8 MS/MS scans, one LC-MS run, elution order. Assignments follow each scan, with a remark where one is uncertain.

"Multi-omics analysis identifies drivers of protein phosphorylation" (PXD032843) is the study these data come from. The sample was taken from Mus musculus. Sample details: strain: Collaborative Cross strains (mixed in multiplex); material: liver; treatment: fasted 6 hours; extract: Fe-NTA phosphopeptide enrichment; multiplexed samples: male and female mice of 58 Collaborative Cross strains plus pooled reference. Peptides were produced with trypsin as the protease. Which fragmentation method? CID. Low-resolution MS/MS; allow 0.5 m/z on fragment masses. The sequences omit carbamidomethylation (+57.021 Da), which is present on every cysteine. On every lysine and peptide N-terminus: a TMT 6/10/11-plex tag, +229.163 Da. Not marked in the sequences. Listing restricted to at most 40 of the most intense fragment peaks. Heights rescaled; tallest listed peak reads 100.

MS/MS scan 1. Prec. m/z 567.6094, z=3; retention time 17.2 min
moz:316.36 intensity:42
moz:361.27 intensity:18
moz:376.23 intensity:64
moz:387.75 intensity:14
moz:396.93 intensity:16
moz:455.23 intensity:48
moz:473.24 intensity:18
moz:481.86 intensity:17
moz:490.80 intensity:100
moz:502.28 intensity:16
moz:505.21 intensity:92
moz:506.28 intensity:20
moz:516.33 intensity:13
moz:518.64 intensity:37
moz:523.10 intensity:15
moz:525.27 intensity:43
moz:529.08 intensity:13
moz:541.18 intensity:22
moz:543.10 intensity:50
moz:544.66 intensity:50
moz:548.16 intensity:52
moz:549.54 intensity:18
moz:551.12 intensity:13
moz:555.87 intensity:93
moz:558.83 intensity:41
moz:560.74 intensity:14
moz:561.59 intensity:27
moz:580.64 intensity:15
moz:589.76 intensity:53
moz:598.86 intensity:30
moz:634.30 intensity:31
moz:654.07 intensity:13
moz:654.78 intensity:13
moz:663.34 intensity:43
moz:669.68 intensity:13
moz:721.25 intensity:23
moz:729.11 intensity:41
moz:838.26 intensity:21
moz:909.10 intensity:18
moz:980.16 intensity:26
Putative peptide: GTPDT[Phospho]GAASEEK
Posterior probability: 0.55
Also possible: GT[Phospho]PDTGAASEEK, probability 0.45
Too few site-determining ions to place the modification firmly.
Species: Mus musculus; Neutral mass: 1699.806 Da
Matched peaks (best match):
* 361.27 = y4²⁺
* 376.23 = y1
* 396.93 = y5²⁺
* 455.23 = b7²⁺
* 481.86 = b8-H2O²⁺
* 490.80 = b8²⁺
* 502.28 = y8-H3PO4²⁺
* 505.21 = y2
* 506.28 = y2 M+1
* 525.27 = b9-H2O²⁺
* 549.54 = b10-H3PO4²⁺
* 551.12 = y8²⁺
* 561.59 = precursor-H2O³⁺
* 589.76 = b10-H2O²⁺
* 598.86 = b10²⁺
* 634.30 = y3
* 663.34 = b11²⁺
* 721.25 = y4
* 838.26 = b6

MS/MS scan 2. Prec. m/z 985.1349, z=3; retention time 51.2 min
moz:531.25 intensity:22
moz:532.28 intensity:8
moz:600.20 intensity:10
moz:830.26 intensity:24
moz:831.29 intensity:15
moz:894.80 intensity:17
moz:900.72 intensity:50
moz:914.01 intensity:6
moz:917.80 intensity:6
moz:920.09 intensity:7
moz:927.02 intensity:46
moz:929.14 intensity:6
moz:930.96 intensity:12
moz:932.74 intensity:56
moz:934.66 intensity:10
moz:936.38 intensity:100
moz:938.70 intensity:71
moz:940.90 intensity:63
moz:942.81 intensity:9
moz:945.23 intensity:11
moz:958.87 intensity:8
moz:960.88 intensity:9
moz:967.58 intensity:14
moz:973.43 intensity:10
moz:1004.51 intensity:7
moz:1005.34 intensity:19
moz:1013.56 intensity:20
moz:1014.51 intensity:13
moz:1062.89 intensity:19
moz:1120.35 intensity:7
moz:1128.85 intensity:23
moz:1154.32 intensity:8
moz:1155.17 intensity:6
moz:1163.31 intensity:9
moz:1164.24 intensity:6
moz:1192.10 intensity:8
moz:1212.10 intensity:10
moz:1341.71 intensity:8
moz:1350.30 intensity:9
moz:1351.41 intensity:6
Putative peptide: SVDALDDINRPGSTESGRSS[Phospho]PPSSGR
Posterior probability: 0.30
Also possible: SVDALDDINRPGSTESGRS[Phospho]SPPSSGR, probability 0.10; SVDALDDINRPGSTES[Phospho]GRSSPPSSGR, probability 0.05; SVDALDDINRPGS[Phospho]TESGRSSPPSSGR, probability 0.05; none of these, probability 0.50
Too few site-determining ions to place the modification firmly.
Neutral mass: 2952.383 Da
Matched peaks (best match):
* 531.25 = b3
* 532.28 = b3 M+1
* 600.20 = y6
* 830.26 = b6
* 831.29 = b6 M+1
* 900.72 = b15²⁺
* 927.02 = b25³⁺
* 945.23 = b7
* 1005.34 = y19²⁺
* 1013.56 = y20-H3PO4²⁺
* 1062.89 = y20²⁺
* 1120.35 = y21²⁺
* 1128.85 = b20-H3PO4²⁺
* 1154.32 = y11
* 1155.17 = y11 M+1
* 1212.10 = y23²⁺

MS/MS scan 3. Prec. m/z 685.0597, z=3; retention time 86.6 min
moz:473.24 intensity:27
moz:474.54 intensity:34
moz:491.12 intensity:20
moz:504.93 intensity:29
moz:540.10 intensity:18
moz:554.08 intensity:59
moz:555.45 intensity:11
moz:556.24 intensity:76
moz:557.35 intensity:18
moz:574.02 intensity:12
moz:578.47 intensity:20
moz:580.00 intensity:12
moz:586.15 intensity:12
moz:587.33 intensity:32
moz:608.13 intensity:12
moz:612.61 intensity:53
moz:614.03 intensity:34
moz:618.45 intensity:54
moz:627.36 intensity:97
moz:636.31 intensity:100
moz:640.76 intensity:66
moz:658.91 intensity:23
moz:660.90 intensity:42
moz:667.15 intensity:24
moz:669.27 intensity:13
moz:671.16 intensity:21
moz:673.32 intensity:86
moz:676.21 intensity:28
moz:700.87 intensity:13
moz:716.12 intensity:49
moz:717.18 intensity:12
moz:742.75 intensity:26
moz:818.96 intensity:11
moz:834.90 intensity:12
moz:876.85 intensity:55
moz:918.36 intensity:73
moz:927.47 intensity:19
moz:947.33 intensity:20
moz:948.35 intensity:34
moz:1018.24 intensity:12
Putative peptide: KPS[Phospho]VGVPPPSPSLPR
Posterior probability: 0.60
Also possible: KPSVGVPPPS[Phospho]PSLPR, probability 0.20; KPSVGVPPPSPS[Phospho]LPR, probability 0.05
Too few site-determining ions to place the modification firmly.
Species: Mus musculus; Neutral mass: 2052.157 Da
Matched peaks (best match):
* 474.54 = y9²⁺
* 587.33 = b1
* 742.75 = b11-H3PO4²⁺ or b10²⁺
* 834.90 = b12²⁺

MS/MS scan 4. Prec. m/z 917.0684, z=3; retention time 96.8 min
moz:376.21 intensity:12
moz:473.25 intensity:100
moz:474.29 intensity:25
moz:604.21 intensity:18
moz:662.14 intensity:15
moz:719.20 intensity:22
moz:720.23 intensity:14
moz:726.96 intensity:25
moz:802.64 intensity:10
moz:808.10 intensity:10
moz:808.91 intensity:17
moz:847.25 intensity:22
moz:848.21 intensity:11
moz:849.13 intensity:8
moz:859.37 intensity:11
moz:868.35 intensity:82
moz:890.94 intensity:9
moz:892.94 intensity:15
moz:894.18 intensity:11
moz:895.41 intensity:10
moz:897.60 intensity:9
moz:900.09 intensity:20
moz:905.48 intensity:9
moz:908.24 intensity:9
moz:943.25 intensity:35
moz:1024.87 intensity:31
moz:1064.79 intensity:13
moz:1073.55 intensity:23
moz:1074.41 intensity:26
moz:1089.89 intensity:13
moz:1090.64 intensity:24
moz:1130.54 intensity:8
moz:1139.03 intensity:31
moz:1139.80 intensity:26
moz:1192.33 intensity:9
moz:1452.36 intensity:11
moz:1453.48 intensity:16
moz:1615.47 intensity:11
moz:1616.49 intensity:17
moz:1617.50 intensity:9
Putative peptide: S[Phospho]VAS[Phospho]NQSEMEYSSLQDMPK
Posterior probability: 0.50
Also possible: SVAS[Phospho]NQS[Phospho]EMEYSSLQDMPK, probability 0.25; S[Phospho]VASNQS[Phospho]EMEYSSLQDMPK, probability 0.20
Too few site-determining ions to place the modification firmly.
Species: Mus musculus; Neutral mass: 2748.183 Da
Matched peaks (best match):
* 376.21 = y1
* 473.25 = y2
* 474.29 = y2 M+1
* 604.21 = y3
* 662.14 = b9²⁺
* 719.20 = y4
* 726.96 = b10²⁺
* 802.64 = b12-H3PO4²⁺
* 808.10 = b11²⁺
* 847.25 = y5
* 1024.87 = b16-H3PO4²⁺
* 1073.55 = b16²⁺
* 1089.89 = b17-H3PO4²⁺
* 1139.03 = b17²⁺
* 1192.33 = b8
* 1452.36 = b10
* 1615.47 = b11

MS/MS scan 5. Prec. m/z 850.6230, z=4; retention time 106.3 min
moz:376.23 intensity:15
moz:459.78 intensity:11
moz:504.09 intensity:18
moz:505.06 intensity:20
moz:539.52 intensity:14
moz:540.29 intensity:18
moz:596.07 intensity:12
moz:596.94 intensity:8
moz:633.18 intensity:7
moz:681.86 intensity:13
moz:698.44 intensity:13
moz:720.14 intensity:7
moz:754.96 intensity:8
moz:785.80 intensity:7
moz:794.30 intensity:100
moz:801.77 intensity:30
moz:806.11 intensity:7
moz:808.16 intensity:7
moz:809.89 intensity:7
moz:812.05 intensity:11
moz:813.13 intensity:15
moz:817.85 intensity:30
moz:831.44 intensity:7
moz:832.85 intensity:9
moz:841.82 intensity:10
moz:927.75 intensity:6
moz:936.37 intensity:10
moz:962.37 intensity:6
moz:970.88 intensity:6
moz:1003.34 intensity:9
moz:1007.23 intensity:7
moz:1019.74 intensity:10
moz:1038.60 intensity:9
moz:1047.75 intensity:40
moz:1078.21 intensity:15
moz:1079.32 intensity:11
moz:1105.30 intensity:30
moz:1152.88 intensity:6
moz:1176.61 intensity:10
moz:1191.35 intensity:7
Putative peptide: VEMMSEAALNGNGEDLNS[Phospho]YDSDDQEK
Posterior probability: 0.40
Also possible: VEMMSEAALNGNGEDLNSYDS[Phospho]DDQEK, probability 0.35; VEMMSEAALNGNGEDLNSY[Phospho]DSDDQEK, probability 0.25
Too few site-determining ions to place the modification firmly.
Species: Mus musculus; Neutral mass: 3398.463 Da
Matched peaks (best match):
* 376.23 = y1
* 505.06 = y2
* 633.18 = y3
* 681.86 = b11²⁺
* 698.44 = y9²⁺
* 720.14 = b4
* 812.05 = y11²⁺
* 936.37 = b6
* 962.37 = y14²⁺
* 970.88 = y15-H3PO4²⁺
* 1003.34 = b17²⁺
* 1007.23 = b7
* 1019.74 = y15²⁺
* 1047.75 = y16²⁺
* 1078.21 = b8
* 1079.32 = b8 M+1
* 1105.30 = y17²⁺
* 1176.61 = b20-H3PO4²⁺
* 1191.35 = b9

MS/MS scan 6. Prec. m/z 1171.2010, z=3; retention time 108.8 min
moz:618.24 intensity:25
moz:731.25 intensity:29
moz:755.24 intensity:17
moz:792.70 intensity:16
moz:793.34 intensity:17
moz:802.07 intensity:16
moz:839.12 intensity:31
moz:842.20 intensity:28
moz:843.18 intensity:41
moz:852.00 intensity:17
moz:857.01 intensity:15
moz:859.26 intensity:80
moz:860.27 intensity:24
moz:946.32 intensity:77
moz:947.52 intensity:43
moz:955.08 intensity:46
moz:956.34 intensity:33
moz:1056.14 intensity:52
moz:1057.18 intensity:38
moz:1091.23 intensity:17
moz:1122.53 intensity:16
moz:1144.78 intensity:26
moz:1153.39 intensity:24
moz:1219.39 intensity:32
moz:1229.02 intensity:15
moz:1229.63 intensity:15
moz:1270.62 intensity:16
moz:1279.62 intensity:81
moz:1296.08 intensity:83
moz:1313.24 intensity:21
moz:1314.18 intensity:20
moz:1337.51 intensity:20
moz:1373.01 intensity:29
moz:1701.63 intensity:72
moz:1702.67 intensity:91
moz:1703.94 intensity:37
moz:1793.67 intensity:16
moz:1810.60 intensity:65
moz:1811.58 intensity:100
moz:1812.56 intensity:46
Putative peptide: SSVDIQSPEGGDNSVPLSSIEQTPNEESS[Phospho]NV
Posterior probability: 0.45
Also possible: SSVDIQSPEGGDNSVPLSSIEQTPNEES[Phospho]SNV, probability 0.40; none of these, probability 0.15
Too few site-determining ions to place the modification firmly.
Species: Mus musculus; Neutral mass: 3510.581 Da
Matched peaks (best match):
* 618.24 = b4
* 731.25 = b5
* 842.20 = b15-H2O²⁺ or b6-NH3
* 859.26 = b6
* 860.27 = b6 M+1
* 946.32 = b7
* 955.08 = y8
* 956.34 = b17²⁺
* 1056.14 = y9
* 1057.18 = y9 M+1
* 1219.39 = b22-H2O²⁺
* 1229.02 = b22²⁺
* 1279.62 = b23²⁺
* 1313.24 = y11
* 1314.18 = y11 M+1
* 1701.63 = b15
* 1702.67 = b15 M+1
* 1793.67 = y16-NH3
* 1810.60 = y16

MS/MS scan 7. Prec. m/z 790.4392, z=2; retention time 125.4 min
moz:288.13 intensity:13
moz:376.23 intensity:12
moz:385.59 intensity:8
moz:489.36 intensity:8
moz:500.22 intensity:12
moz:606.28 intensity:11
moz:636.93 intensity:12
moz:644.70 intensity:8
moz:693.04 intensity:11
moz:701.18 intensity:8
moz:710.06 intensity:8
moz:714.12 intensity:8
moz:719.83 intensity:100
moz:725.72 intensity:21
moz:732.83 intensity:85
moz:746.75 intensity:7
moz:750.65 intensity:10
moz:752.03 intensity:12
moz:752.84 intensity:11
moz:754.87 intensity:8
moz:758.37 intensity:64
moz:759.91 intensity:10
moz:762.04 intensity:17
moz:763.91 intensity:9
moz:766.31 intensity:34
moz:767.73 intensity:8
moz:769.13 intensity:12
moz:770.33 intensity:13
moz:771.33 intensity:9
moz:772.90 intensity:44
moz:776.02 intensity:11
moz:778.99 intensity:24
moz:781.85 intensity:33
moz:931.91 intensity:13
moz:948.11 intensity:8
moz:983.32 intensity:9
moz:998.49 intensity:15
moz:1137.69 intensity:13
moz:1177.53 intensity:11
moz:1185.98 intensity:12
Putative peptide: IAATILTS[Phospho]PDLR
Posterior probability: 0.25
Also possible: IAAT[Phospho]ILTSPDLR, probability 0.25; ATGPCTRTEK as its M+1 isotope, probability 0.15; IAATILT[Phospho]SPDLR, probability 0.05; none of these, probability 0.30
Neutral mass: 1578.864 Da
Matched peaks (best match):
* 288.13 = y2
* 500.22 = y4
* 781.85 = precursor-H2O²⁺
* 1177.53 = b9

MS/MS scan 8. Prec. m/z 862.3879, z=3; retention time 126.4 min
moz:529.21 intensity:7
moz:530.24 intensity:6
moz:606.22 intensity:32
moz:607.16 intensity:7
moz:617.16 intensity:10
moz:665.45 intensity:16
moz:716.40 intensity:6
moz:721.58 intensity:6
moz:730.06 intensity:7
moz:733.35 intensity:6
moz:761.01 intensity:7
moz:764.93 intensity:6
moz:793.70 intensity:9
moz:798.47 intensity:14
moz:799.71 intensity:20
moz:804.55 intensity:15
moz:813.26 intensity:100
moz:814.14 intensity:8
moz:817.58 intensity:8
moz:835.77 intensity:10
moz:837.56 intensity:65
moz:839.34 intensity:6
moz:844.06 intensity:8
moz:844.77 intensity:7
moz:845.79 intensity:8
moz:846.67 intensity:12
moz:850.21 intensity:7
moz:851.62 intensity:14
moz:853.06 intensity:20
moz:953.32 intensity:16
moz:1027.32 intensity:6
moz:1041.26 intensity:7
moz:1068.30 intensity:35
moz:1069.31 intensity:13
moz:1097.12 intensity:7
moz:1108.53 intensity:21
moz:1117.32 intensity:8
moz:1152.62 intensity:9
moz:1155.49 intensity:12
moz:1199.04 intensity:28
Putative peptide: NYVPSYDPSS[Phospho]PQTSQSWYLG
Posterior probability: 0.30
Also possible: NYVPSYDPSSPQTSQS[Phospho]WYLG, probability 0.10; NYVPSYDPSSPQTS[Phospho]QSWYLG, probability 0.10; NYVPSYDPS[Phospho]SPQTSQSWYLG, probability 0.05; none of these, probability 0.45
Too few site-determining ions to place the modification firmly.
Neutral mass: 2584.142 Da
Matched peaks (best match):
* 606.22 = b3
* 953.32 = b6
* 1068.30 = b7
* 1108.53 = b17-H2O²⁺
* 1117.32 = b17²⁺
* 1199.04 = b18²⁺